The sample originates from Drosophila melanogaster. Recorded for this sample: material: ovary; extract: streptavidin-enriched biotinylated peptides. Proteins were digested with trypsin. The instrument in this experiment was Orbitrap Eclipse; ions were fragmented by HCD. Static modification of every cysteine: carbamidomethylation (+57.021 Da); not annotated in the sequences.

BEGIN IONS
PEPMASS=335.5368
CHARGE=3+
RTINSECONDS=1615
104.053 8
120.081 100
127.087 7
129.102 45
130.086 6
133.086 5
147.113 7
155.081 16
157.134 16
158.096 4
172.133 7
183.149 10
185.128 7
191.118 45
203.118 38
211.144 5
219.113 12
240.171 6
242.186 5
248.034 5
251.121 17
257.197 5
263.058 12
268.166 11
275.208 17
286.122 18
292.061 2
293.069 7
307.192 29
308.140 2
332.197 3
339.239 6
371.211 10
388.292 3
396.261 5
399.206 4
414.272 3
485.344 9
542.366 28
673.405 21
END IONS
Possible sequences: {"LAFMGPLKK": 0.99}
Modifications: none
Calculated monoisotopic mass: 1003.5889 Da
Error: -0.3 ppm
Explained intensity: 56%
Residues whose order the peaks leave open: L1-A2
Assigned peaks: 120.081 Imm-F; 129.102 y1-H2O; 542.366 y5; 673.405 y6; 286.122 internal-MGP; 275.208 y2; 157.134 a2; 268.166 internal-GPL; 485.344 y4; 104.053 Imm-M; 147.113 y1; 185.128 b2; 339.239 internal-PLK; 130.086 y1-NH3; 257.197 y2-H2O; 396.261 internal-GPLK; 399.206 internal-MGPL; 388.292 y3; 332.197 b3